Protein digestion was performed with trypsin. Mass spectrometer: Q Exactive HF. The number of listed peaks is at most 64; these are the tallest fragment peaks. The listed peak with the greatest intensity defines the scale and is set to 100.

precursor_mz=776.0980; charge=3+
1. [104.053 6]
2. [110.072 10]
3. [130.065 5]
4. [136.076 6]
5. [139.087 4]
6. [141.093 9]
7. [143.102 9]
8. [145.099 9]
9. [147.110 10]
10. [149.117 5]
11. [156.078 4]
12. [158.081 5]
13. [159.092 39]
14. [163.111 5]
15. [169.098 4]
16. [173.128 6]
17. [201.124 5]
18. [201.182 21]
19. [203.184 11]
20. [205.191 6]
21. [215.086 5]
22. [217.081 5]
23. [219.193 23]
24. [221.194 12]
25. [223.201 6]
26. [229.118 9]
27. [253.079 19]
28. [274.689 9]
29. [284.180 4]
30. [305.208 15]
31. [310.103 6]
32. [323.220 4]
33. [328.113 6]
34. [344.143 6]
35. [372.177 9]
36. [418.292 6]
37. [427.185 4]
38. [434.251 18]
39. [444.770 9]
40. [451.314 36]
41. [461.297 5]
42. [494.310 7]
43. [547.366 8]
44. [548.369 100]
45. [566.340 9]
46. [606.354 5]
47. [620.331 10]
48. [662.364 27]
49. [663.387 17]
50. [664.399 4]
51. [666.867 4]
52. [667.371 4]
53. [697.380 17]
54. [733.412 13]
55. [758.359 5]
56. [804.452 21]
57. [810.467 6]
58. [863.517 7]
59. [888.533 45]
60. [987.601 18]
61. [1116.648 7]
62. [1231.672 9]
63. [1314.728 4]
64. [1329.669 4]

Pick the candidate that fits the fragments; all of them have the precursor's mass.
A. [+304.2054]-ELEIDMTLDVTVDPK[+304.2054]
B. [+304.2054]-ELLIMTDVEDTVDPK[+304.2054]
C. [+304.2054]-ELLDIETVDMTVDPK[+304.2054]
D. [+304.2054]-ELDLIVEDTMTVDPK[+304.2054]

D
Match counts for b and y ions: 6 for A, 6 for B, 7 for C and 11 for D.

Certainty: confident
Assigned peaks: 451.314 y1+; 548.369 y2+; 274.689 y2++; 663.387 y3+; 863.517 y5+; 434.251 b1+; 662.364 b3+; 888.533 b5+; 987.601 b6+; 1116.648 b7+; 1231.672 b8+; 173.128 int TV-CO; 201.124 int TV; 217.081 int DT; 229.118 int LD; 344.143 int VED; 104.053 immonium M